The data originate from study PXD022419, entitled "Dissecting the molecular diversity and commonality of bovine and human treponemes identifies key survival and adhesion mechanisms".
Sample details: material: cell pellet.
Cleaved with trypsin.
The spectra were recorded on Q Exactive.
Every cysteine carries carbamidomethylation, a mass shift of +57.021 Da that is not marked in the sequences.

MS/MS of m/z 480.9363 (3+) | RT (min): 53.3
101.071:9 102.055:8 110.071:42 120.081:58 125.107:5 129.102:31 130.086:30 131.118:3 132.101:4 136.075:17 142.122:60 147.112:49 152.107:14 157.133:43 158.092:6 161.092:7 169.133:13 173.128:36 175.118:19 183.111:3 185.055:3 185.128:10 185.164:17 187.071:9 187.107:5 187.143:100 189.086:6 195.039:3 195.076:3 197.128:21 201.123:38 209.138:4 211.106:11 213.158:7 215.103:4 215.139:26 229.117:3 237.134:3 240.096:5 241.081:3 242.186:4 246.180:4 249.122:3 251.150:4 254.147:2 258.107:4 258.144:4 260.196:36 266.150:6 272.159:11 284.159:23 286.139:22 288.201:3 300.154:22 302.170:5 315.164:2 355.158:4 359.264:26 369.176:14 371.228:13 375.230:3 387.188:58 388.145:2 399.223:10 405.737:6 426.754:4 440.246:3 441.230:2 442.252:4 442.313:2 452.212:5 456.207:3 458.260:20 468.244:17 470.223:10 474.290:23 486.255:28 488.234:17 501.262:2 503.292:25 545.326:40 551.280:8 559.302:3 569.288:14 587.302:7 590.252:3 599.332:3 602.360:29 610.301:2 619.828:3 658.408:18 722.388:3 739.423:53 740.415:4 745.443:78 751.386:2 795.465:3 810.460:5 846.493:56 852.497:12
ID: ALQEFLHVQSLR (0.99)
PTMs: none
Formula: C65H105N19O18
Theoretical neutral mass: 1439.7885 Da
Bonds covered: 8 of 11
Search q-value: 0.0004
Protein match: shikimate dehydrogenase (NADP(+)) (HMPREF9195_01327, A0AA87TEV9)
Residues: 347-358
Measured neutral mass: 1439.787 Da
Order taken from the database: A1-L2, Q3-F5
Fragment annotation: 120.08 -> immonium F, 739.42 -> y6, 157.13 -> a2, 110.07 -> immonium H, 602.36 -> y5, 503.29 -> y4, 175.12 -> y1, 852.50 -> y7, 185.13 -> b2, 101.07 -> immonium Q, 102.06 -> immonium E, 158.09 -> y1-17, 426.75 -> y7^2, 619.83 -> y10-18^2, 722.39 -> y6-17, 375.23 -> y3, 288.20 -> y2, 315.16 -> VQS internal
Looks chimeric with: ITSLADVIK [z=2] - 147.11 -> y1, 215.14 -> b2, 260.20 -> y2, 302.17 -> b3, 359.26 -> y3, 474.29 -> y4, 545.33 -> y5, 658.41 -> y6, 745.44 -> y7, 846.49 -> y8